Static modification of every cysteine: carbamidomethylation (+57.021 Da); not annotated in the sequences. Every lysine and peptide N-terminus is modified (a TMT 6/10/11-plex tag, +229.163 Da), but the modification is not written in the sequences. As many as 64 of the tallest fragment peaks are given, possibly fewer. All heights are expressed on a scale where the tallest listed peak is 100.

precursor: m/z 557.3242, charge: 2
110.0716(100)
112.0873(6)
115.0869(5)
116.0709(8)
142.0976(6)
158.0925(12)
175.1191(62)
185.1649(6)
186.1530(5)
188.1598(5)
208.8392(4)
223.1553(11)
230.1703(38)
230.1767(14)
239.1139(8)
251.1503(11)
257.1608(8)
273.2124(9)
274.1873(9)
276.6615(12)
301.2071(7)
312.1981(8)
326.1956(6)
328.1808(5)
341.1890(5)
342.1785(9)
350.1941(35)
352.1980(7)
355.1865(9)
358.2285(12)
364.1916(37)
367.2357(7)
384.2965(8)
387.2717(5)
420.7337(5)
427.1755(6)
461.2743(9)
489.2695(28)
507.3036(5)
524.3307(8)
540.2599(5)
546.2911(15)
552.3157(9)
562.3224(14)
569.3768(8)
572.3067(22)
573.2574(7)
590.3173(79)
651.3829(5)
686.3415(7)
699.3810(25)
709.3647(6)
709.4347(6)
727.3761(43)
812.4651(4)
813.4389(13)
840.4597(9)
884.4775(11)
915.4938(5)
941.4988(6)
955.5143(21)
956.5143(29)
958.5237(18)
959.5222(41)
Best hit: AGMTHIVR [almost certain]
Chemical formula: C45[13C]4H85N14[15N]O12S
Calculated mass: 1112.6327 Da
Explained intensity: 65%
Protein: Large ribosomal subunit protein uL3 (RPL3, P39023)
Neutral mass: 1112.634 Da
Residues whose order the peaks leave open: none
Interpreted peaks:
110.0716  imm H
112.0873  imm R-NH3
158.0925  y1-NH3
175.1191  y1
223.1553  internal HI-CO
230.1703  intact tag
239.1139  internal TH
251.1503  internal HI
257.1608  y2-NH3
273.2124  a1
274.1873  y2
301.2071  b1
352.1980  internal THI
355.1865  b5-H2O²⁺
358.2285  b2
364.1916  b5²⁺
387.2717  y3
420.7337  b6²⁺
427.1755  internal GMTH
461.2743  a3
489.2695  b3
507.3036  y4-NH3
524.3307  y4
562.3224  a4
572.3067  b4-H2O
590.3173  b4
699.3810  a5
709.3647  b5-H2O
727.3761  b5
812.4651  a6
813.4389  y7
840.4597  b6

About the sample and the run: The sample material stems from Homo sapiens. Sample conditions: run type: fraction series; material: cells; fraction: 6. Enzyme: trypsin. Instrument: Q Exactive HF, HCD.